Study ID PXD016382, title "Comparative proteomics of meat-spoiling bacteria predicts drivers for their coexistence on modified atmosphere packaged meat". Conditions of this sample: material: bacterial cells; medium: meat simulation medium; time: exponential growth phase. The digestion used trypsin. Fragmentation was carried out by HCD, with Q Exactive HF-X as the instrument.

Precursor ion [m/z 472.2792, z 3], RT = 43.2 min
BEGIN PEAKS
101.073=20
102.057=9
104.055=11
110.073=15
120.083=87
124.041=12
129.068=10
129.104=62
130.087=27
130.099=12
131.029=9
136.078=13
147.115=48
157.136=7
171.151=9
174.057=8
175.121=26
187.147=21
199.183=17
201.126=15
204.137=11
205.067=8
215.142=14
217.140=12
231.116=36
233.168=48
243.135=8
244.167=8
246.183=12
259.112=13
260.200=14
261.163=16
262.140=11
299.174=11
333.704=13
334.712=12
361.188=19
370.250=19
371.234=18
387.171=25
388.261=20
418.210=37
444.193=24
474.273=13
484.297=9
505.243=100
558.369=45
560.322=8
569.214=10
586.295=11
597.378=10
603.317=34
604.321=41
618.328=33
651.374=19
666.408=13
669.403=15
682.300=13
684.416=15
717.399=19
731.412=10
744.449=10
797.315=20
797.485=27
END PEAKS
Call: KLQNLSLLSGGER (confidence 0.99)
PTMs: none | Elemental formula: C60H107N19O20 | Bond coverage: 9 of 12 | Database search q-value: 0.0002 | Order not fixed by the main ion series: K1-Q3, G11-E12
Assignments:
BEGIN PEAKS
101.073=20 = immonium Q
102.057=9 = immonium E
104.055=11 = ?
110.073=15 = ?
120.083=87 = ?
124.041=12 = ?
129.068=10 = ?
129.104=62 = ?
130.087=27 = ?
130.099=12 = ?
131.029=9 = ?
136.078=13 = ?
147.115=48 = ?
157.136=7 = ?
171.151=9 = ?
174.057=8 = ?
175.121=26 = y1
187.147=21 = ?
199.183=17 = ?
201.126=15 = ?
204.137=11 = ?
205.067=8 = ?
215.142=14 = ?
217.140=12 = ?
231.116=36 = ?
233.168=48 = ?
243.135=8 = ?
244.167=8 = ?
246.183=12 = ?
259.112=13 = ?
260.200=14 = ?
261.163=16 = ?
262.140=11 = ?
299.174=11 = ?
333.704=13 = b6-H2O++
334.712=12 = ?
361.188=19 = y3
370.250=19 = b3
371.234=18 = internal-LLSG
387.171=25 = ?
388.261=20 = ?
418.210=37 = y4
444.193=24 = ?
474.273=13 = ?
484.297=9 = b4
505.243=100 = y5
558.369=45 = ?
560.322=8 = ?
569.214=10 = ?
586.295=11 = ?
597.378=10 = b5
603.317=34 = ?
604.321=41 = ?
618.328=33 = y6
651.374=19 = ?
666.408=13 = b6-H2O
669.403=15 = ?
682.300=13 = ?
684.416=15 = b6
717.399=19 = ?
731.412=10 = y7
744.449=10 = ?
797.315=20 = ?
797.485=27 = ?
END PEAKS